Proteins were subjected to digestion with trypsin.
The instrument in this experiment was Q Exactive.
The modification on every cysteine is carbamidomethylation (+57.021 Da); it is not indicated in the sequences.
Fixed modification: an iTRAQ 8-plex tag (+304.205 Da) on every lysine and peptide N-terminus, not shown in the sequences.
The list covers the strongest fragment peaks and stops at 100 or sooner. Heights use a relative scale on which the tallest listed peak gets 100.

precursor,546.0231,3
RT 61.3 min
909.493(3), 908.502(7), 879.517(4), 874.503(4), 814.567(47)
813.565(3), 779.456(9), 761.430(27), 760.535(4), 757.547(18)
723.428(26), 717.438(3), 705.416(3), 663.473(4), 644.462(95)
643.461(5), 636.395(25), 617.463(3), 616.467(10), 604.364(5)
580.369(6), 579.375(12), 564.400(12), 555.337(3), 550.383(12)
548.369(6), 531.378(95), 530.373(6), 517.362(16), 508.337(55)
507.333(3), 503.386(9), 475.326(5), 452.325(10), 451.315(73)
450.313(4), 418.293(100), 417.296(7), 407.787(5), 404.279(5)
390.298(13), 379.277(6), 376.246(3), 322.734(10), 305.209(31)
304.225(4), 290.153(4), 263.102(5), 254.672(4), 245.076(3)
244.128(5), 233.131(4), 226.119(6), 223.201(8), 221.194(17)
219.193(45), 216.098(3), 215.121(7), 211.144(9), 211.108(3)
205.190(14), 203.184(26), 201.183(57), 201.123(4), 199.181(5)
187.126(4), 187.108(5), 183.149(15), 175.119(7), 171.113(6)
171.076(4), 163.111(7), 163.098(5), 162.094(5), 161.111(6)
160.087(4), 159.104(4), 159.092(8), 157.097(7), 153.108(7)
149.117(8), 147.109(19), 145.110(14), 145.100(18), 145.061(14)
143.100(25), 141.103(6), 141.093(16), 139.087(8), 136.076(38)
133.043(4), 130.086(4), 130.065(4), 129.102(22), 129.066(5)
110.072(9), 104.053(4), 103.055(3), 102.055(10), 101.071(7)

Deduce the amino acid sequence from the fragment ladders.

The precursor has m/z 546.0231 and charge 3+, which gives a neutral mass of 1635.047 Da.

y ions in order from the C-terminus, measured from water plus a proton (19.018):
y1 451.315: +432.297 = K(+304.21)
y2 508.337: +57.022 = G
y3 579.375: +71.038 = A
y4 636.395: +57.020 = G
y5 723.428: +87.033 = S
y(n) 879.517: +156.089 = maybe R, or G + V; order not shown
From the end of the y ladder to the whole peptide (MH+): 756.54 = an open gap

b ions, from the N-terminus, starting at a proton (1.007):
b1 418.293: +417.286 = L/I with the terminal +304.21
b2 531.378: +113.085 = L/I
b3 644.462: +113.084 = L/I
b4 757.547: +113.085 = L/I
b5 814.567: +57.020 = G

Joining the ladders at b 814.567 and y 723.428: 99.07 = V

LLLIGVSGAGK matches; calculated mass 1635.054 Da. Caveat: nothing in these steps tells L from I.

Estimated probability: 99%
Explained peaks: b1 at 418.293, b2 at 531.378, b3 at 644.462, y1 at 451.315, y2 at 508.337, b5 at 814.567, cleaved tag at 305.209, y5 at 723.428, y4 at 636.395, internal-GV-CO at 129.102, b4 at 757.547, internal-SG at 145.061, a1 at 390.298, y3 at 579.375, a3 at 616.467, a2 at 503.386, internal-GV at 157.097, internal-GA-CO at 101.071, internal-GVS-H2O at 226.119, internal-IG at 171.113, internal-GA at 129.066, internal-GVS at 244.128, internal-VS at 187.108, y7 at 879.517, y2^2 at 254.672, internal-SGA at 216.098, y5-H2O at 705.416